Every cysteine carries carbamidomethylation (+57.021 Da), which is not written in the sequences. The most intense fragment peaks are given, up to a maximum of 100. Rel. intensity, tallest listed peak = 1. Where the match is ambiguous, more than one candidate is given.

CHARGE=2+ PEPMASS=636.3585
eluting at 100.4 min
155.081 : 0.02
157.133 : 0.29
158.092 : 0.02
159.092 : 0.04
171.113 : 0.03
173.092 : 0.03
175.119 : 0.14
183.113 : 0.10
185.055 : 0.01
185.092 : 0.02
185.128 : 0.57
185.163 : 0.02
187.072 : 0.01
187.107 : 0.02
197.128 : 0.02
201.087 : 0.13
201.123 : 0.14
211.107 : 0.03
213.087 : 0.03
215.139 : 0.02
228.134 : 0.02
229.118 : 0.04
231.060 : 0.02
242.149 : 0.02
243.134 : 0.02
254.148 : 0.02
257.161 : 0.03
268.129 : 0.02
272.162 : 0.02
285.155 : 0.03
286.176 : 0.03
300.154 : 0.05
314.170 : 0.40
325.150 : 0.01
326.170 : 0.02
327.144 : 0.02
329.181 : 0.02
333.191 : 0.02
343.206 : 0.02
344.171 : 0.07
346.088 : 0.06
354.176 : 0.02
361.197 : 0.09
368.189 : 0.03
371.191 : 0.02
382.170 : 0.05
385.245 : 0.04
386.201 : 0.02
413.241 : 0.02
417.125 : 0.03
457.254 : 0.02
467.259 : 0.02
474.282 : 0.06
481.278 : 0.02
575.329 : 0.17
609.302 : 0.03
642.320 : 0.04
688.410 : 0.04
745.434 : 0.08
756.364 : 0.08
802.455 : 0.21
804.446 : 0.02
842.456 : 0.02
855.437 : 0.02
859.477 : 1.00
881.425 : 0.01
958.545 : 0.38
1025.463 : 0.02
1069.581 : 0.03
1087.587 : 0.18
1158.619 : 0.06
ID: LAEVGGGITIWR
Est. probability: 0.99
PTMs: none
Molecular formula: C58H94N16O16
Error: -0.7 ppm
Share of listed intensity explained: 83%
Cleavages seen: 11 of 11
Source protein: Adenine deaminase (ade, Q5LM18)
Species: Ruegeria pomeroyi
Fragment matches: 175.119 [y1]; 361.197 [y2]; 474.282 [y3]; 575.329 [y4]; 688.410 [y5]; 745.434 [y6]; 802.455 [y7]; 859.477 [y8]; 958.545 [y9]; 1087.587 [y10]; 1158.619 [y11]; 185.128 [b2]; 314.170 [b3]; 413.241 [b4]; 158.092 [y1-NH3]; 344.171 [y2-NH3]; 457.254 [y3-NH3]; 842.456 [y8-NH3]; 1069.581 [y10-H2O]; 157.133 [a2]; 286.176 [a3]; 385.245 [a4]; 171.113 [int(GI)]; 173.092 [int(AE-CO)]; 197.128 [int(IT-H2O)]; 201.087 [int(AE)]; 201.123 [int(EV-CO)]; 211.107 [int(EV-H2O)]; 215.139 [int(IT)]; 228.134 [int(GGI)]; 229.118 [int(EV)]; 254.148 [int(GIT-H2O)]; 272.162 [int(GIT)]; 285.155 [int(GGGI)]; 300.154 [int(AEV)]; 329.181 [int(GGIT)]; 159.092 [imm. W]

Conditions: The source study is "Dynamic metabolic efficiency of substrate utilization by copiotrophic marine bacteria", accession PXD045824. Organisms in this study: Alteromonas macleodii and Ruegeria pomeroyi DSS-3. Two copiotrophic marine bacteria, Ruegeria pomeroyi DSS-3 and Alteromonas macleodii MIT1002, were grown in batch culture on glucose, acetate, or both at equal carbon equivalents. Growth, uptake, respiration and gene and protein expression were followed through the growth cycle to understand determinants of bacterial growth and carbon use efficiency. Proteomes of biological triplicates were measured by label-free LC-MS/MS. Experimental condition: strain: DSS-3; material: cells; medium: acetate. The digesting enzyme was trypsin. Instrument = Orbitrap Fusion.